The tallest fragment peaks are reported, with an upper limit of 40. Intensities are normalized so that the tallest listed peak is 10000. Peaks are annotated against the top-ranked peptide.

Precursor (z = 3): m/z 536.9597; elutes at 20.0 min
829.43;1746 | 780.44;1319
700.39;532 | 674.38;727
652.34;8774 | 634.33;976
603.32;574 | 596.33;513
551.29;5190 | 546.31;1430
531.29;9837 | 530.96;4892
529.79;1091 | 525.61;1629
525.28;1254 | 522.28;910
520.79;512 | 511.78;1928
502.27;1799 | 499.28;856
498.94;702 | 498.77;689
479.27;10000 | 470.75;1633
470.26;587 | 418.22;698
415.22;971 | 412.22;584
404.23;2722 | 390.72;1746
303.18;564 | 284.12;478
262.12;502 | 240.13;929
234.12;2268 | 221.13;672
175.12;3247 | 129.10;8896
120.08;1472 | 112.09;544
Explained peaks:
imm. R-NH3: 112.09
imm. F: 120.08
y1+: 175.12
a2+: 234.12
b2+: 262.12
internal PGE: 284.12
y2+: 303.18
y6++: 390.72
y3+: 404.23
internal KPGE: 412.22
b7++: 415.22
b3+: 418.22
b8-H2O++: 470.26
b8-NH3++: 470.75
b8++: 479.27
y12+++: 498.94
y12+++ iso1: 499.28
b9-H2O++: 520.79
b9++: 529.79
prec-H2O+++: 530.96
prec-NH3+++: 531.29
b4+: 546.31
y4+: 551.29
y10++: 596.33
b10++: 603.32
y5-H2O+: 634.33
y5+: 652.34
y11++: 674.38
b6+: 700.39
y6+: 780.44
b7+: 829.43
Top candidate: NFRKPGEKTFTQR
Est. probability: 0.99
Formula: C71H113N23O20
Theoretical neutral mass: 1607.8532 Da
Mass error: +2.5 ppm
Bond coverage: 11 of 12
Protein match: Non-POU domain-containing octamer-binding protein (NONO, Q15233)
Location: 61-73
Residues the ladder does not order: P5-G6

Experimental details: Organism(s): Homo sapiens. Sample details: strain: K562; material: nuclear fraction; extract: total protein; method: nanoLC-MS/MS Q Exactive Plus, data-dependent; fraction: unfractionated. Proteins were subjected to digestion with trypsin. The method of fragmentation was HCD.